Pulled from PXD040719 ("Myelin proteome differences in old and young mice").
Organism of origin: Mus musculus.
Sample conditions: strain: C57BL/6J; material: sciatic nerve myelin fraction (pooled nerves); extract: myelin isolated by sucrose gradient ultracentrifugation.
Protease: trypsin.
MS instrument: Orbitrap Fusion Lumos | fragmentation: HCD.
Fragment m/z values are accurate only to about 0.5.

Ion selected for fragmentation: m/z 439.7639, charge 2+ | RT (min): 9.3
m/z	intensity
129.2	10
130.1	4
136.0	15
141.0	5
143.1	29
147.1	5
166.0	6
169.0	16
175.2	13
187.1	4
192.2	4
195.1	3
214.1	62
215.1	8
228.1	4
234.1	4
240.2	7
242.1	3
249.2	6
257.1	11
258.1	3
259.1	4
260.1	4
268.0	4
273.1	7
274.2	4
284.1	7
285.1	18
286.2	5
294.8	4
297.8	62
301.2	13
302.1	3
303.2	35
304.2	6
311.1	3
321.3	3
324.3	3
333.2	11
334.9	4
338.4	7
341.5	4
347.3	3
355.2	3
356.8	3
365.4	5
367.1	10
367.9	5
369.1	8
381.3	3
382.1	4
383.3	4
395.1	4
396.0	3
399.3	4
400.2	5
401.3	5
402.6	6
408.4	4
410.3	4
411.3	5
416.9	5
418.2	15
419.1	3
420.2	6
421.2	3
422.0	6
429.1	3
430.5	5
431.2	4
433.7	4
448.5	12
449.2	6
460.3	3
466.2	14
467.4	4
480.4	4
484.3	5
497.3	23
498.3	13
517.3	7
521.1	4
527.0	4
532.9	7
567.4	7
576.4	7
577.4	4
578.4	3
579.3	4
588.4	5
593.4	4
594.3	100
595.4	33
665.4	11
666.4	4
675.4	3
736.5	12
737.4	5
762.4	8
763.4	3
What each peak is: {"147.1": "y1 +K", "303.2": "y2 +R", "400.2": "y3 +P", "497.3": "y4 +P", "594.3": "y5 +P", "297.8": "y5^2+", "665.4": "y6 +A", "333.2": "y6^2+", "736.5": "y7 +A", "143.1": "b2 +AA", "214.1": "b3 +A", "285.1": "b4 +A", "129.2": "y1-H2O", "257.1": "a4", "595.4": "y5 isotope", "666.4": "y6 isotope", "737.4": "y7 isotope"}
Candidate peptides: {"AAAAPPPRK": "near certain, 99%"}
Elemental formula: C39H67N13O10 | Error: -0.2 ppm | Bond coverage: 7 of 8 | Protein match: Periaxin (Prx, O55103) | Organism: Mus musculus | Precursor neutral mass: 877.513 Da | Order taken from the database: none